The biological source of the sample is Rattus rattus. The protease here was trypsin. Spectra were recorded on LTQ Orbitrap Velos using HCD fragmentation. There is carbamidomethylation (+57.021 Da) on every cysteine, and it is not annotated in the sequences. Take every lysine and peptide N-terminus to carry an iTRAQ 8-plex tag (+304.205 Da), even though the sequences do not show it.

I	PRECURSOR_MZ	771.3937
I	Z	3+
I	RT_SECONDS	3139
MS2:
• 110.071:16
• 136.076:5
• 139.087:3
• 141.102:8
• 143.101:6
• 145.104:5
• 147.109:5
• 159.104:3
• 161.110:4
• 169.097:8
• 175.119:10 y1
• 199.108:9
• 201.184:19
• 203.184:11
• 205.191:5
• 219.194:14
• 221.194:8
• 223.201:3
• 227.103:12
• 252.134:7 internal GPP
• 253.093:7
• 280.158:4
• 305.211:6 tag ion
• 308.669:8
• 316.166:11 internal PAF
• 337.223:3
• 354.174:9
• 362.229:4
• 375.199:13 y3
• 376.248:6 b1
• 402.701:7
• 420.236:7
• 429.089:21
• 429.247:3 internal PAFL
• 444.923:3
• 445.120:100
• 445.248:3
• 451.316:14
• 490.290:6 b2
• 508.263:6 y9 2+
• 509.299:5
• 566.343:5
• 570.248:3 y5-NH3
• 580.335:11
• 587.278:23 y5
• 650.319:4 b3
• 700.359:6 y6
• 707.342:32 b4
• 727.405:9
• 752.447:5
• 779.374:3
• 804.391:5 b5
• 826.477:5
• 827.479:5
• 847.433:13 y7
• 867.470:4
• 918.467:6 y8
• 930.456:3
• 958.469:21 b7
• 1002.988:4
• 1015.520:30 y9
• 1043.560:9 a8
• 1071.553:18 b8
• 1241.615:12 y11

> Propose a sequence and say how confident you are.
#1 ANCGPPGLPEPAFLPDAER (0.99)

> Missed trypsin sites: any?
Missed cleavages: none.

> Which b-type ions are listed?
b1, b2, b3, b4, b5, b7 and b8.